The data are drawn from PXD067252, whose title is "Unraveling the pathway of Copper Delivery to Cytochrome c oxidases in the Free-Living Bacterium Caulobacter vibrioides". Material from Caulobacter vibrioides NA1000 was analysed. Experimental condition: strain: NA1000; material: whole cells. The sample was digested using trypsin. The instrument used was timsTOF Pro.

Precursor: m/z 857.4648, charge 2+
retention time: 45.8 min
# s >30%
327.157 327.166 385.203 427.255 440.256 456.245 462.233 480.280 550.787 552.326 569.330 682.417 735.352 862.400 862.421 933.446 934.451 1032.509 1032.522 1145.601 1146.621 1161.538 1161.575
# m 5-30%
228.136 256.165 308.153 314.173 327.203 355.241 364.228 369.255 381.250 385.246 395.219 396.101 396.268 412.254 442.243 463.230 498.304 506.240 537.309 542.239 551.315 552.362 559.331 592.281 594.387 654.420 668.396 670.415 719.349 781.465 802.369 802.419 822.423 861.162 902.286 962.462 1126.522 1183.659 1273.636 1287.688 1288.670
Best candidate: EAIIAAIVAQDLAEMR (prob. 90%)
Modifications: none; Calculated monoisotopic mass: 1712.9131 Da; Cleavages seen: 7 of 15; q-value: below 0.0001; Protein's organism: Caulobacter vibrioides; Precursor neutral mass: 1712.915 Da; Residues whose order the peaks leave open: E1-I3, Q10-L12, A13-R16
Peak identities: y(4) = 506.240 | y(7) = 862.400 | y(8) = 933.446 | y(9) = 1032.509 | y(10) = 1145.601 | y(12) = 1287.688 | b(3) = 314.173 | b(4) = 427.255 | b(6) = 569.330 | b(7) = 682.417 | b(5)-H2O = 480.280 | b(6)-H2O = 551.315 | a(7) = 654.420 | int(IAA) = 256.165 | int(IVAQ) = 412.254 | y(8) 13C = 934.451